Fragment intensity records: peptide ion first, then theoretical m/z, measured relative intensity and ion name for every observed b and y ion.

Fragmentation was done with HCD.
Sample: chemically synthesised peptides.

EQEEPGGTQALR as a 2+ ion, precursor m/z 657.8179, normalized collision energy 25
mass=175.1190, height=2 y(1);
mass=258.1085, height=9 b(2);
mass=288.2030, height=2 y(2);
mass=359.2401, height=2 y(3);
mass=387.1510, height=5 b(3);
mass=400.2247, height=26 y(8)++;
mass=464.7460, height=1 y(9)++;
mass=487.2987, height=2 y(4);
mass=516.1936, height=7 b(4);
mass=588.3464, height=2 y(5);
mass=645.3679, height=3 y(6);
mass=702.3893, height=5 y(7);
mass=799.4421, height=100 y(8);
mass=928.4847, height=10 y(9);
mass=1057.5272, height=16 y(10)

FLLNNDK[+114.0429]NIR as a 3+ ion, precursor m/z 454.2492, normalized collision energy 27
mass=175.1190, height=19 y(1);
mass=261.1598, height=34 b(2);
mass=288.2030, height=12 y(2);
mass=322.6956, height=4 y(4)++;
mass=374.2438, height=2 b(3);
mass=380.2090, height=8 y(5)++;
mass=402.2459, height=32 y(3);
mass=437.2305, height=24 y(6)++;
mass=488.2867, height=1 b(4);
mass=494.2520, height=53 y(7)++;
mass=550.7940, height=100 y(8)++;
mass=602.3297, height=2 b(5);
mass=607.3360, height=26 y(9)++;
mass=644.3839, height=17 y(4);
mass=717.3566, height=1 b(6);
mass=759.4108, height=16 y(5);
mass=873.4537, height=31 y(6);
mass=987.4966, height=21 y(7)

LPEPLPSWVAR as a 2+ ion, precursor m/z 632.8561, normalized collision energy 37
mass=175.1190, height=7 y(1);
mass=211.1441, height=28 b(2);
mass=246.1561, height=2 y(2);
mass=340.1867, height=10 b(3);
mass=345.2245, height=3 y(3);
mass=358.1979, height=19 y(6)++;
mass=414.7400, height=2 y(7)++;
mass=437.2395, height=4 b(4);
mass=463.2664, height=4 y(8)++;
mass=531.3038, height=5 y(4);
mass=550.3235, height=2 b(5);
mass=576.3140, height=1 y(10)++;
mass=618.3358, height=7 y(5);
mass=715.3886, height=81 y(6);
mass=828.4727, height=8 y(7);
mass=925.5254, height=100 y(8);
mass=1054.5680, height=17 y(9);
mass=1151.6207, height=5 y(10)

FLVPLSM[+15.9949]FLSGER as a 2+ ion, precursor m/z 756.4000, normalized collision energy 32
mass=175.1190, height=7 y(1);
mass=261.1598, height=96 b(2);
mass=360.2282, height=6 b(3);
mass=361.1830, height=4 y(3);
mass=448.2150, height=9 y(4);
mass=457.2809, height=1 b(4);
mass=528.2631, height=2 y(9)++;
mass=561.2991, height=8 y(5);
mass=576.7896, height=100 y(10)++;
mass=626.3237, height=13 y(11)++;
mass=708.3675, height=11 y(6);
mass=855.4029, height=6 y(7);
mass=942.4349, height=34 y(8);
mass=1055.5190, height=13 y(9);
mass=1152.5718, height=77 y(10);
mass=1251.6401, height=9 y(11)

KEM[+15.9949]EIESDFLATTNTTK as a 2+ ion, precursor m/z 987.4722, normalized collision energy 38
mass=147.1128, height=36 y(1);
mass=248.1605, height=64 y(2);
mass=258.1448, height=11 b(2);
mass=349.2082, height=65 y(3);
mass=405.1802, height=11 b(3);
mass=463.2511, height=78 y(4);
mass=534.2228, height=15 b(4);
mass=564.2988, height=85 y(5);
mass=647.3069, height=36 b(5);
mass=665.3464, height=100 y(6);
mass=736.3835, height=94 y(7);
mass=776.3495, height=16 b(6);
mass=849.4677, height=34 y(8);
mass=978.4084, height=40 b(8);
mass=996.5360, height=41 y(9);
mass=1125.4769, height=41 b(9);
mass=1198.5950, height=58 y(11);
mass=1238.5609, height=15 b(10);
mass=1309.5980, height=31 b(11);
mass=1327.6376, height=51 y(12)

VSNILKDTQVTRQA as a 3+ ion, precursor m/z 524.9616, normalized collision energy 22
mass=187.1077, height=29 b(2);
mass=287.6690, height=4 y(5)++;
mass=301.1506, height=12 b(3);
mass=351.6983, height=4 y(6)++;
mass=374.2146, height=4 y(3);
mass=414.2347, height=12 b(4);
mass=436.2478, height=4 b(8)++;
mass=475.2623, height=33 y(4);
mass=500.2771, height=16 b(9)++;
mass=523.7831, height=14 y(9)++;
mass=527.3188, height=4 b(5);
mass=549.8113, height=6 b(10)++;
mass=574.3307, height=33 y(5);
mass=580.3251, height=82 y(10)++;
mass=636.8671, height=27 y(11)++;
mass=693.8886, height=100 y(12)++;
mass=702.3893, height=4 y(6);
mass=737.4046, height=82 y(13)++;
mass=742.4150, height=6 b(13)++;
mass=871.4883, height=4 b(8);
mass=999.5469, height=8 b(9)

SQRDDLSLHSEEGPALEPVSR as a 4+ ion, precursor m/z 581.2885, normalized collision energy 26
mass=175.1190, height=2 y(1);
mass=229.6397, height=30 y(4)++;
mass=262.1510, height=8 y(2);
mass=361.2194, height=5 y(3);
mass=434.7480, height=2 y(8)++;
mass=458.2722, height=95 y(4);
mass=485.5551, height=2 b(13)+++;
mass=517.9060, height=4 b(14)+++;
mass=526.7596, height=1 b(9)++;
mass=541.5850, height=2 b(15)+++;
mass=570.2756, height=1 b(10)++;
mass=587.3148, height=20 y(5);
mass=602.2529, height=1 b(5);
mass=634.7969, height=3 b(11)++;
mass=699.3182, height=7 b(12)++;
mass=700.3988, height=8 y(6);
mass=703.0187, height=2 y(19)+++;
mass=704.3468, height=1 y(13)++;
mass=727.8290, height=55 b(13)++;
mass=771.4359, height=3 y(7);
mass=776.3553, height=4 b(14)++;
mass=811.8739, height=100 b(15)++;
mass=868.4159, height=27 b(16)++;
mass=915.4531, height=2 b(8);
mass=932.9372, height=12 b(17)++;
mass=1052.5120, height=2 b(9)

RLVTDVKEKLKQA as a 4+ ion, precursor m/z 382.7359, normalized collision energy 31
mass=218.1135, height=11 y(2);
mass=270.1924, height=100 b(2);
mass=315.2027, height=16 y(8)+++;
mass=346.2085, height=9 y(3);
mass=357.2170, height=4 b(9)+++;
mass=369.2609, height=63 b(3);
mass=422.7662, height=25 y(7)++;
mass=459.2926, height=6 y(4);
mass=470.3085, height=6 b(4);
mass=472.3004, height=22 y(8)++;
mass=480.2962, height=6 b(12)+++;
mass=529.8138, height=24 y(9)++;
mass=580.3377, height=22 y(10)++;
mass=585.3355, height=56 b(5);
mass=684.4039, height=4 b(6);
mass=716.4301, height=13 y(6);
mass=844.5251, height=10 y(7)

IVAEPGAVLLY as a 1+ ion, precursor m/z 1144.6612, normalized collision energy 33
mass=213.1598, height=55 b(2);
mass=284.1969, height=61 b(3);
mass=295.1652, height=12 y(2);
mass=413.2395, height=48 b(4);
mass=567.3137, height=33 b(6);
mass=635.3763, height=3 y(6);
mass=638.3508, height=100 b(7);
mass=732.4291, height=94 y(7);
mass=737.4192, height=76 b(8);
mass=850.5033, height=30 b(9);
mass=963.5873, height=6 b(10)

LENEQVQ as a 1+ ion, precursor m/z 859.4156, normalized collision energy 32
mass=147.0764, height=60 y(1);
mass=243.1339, height=53 b(2);
mass=246.1448, height=31 y(2);
mass=357.1768, height=100 b(3);
mass=486.2195, height=97 b(4);
mass=503.2460, height=49 y(4);
mass=614.2780, height=43 b(5);
mass=713.3464, height=37 b(6)